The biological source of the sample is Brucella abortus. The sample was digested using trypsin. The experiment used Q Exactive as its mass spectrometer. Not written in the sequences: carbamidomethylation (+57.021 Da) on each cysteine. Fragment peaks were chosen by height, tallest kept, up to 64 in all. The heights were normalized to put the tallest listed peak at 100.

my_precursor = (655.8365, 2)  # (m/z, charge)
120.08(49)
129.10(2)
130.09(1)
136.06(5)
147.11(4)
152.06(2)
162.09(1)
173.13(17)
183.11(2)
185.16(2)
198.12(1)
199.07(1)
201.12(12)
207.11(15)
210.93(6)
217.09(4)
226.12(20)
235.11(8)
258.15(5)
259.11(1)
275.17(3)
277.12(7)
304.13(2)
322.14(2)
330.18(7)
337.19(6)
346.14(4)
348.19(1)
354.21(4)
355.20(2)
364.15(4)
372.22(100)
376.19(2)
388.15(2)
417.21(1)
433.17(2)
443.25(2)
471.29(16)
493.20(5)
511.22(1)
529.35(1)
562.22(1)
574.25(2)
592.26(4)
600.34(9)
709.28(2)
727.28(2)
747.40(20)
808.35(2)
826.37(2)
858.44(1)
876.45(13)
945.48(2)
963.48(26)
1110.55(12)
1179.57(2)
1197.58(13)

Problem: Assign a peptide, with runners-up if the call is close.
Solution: ISFSEFEVPQK
Probability correct: 99%

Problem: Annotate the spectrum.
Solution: y1 = 147.11; y2 = 275.17; y3 = 372.22; y4 = 471.29; y5 = 600.34; y6 = 747.40; y7 = 876.45; y8 = 963.48; y9 = 1110.55; y10 = 1197.58; b2 = 201.12; b3 = 348.19; y1-H2O = 129.10; y1-NH3 = 130.09; y2-NH3 = 258.15; y3-H2O = 354.21; y3-NH3 = 355.20; y7-H2O = 858.44; y10-H2O = 1179.57; b2-H2O = 183.11; b3-H2O = 330.18; b4-H2O = 417.21; a2 = 173.13; PQ-CO internal = 198.12; SF-CO internal = 207.11; PQ internal = 226.12; SF internal = 235.11; EF-H2O internal = 259.11; EF internal = 277.12; SFS-H2O internal = 304.13; SFS internal = 322.14; FSE-H2O internal = 346.14; FSE internal = 364.15; FEV internal = 376.19; SEFE internal = 493.20; FSEF internal = 511.22; immonium F = 120.08

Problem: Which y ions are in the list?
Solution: y1, y2, y3, y4, y5, y6, y7, y8, y9 and y10.

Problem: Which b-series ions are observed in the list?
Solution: b2 and b3.

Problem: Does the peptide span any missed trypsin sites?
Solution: Zero missed sites.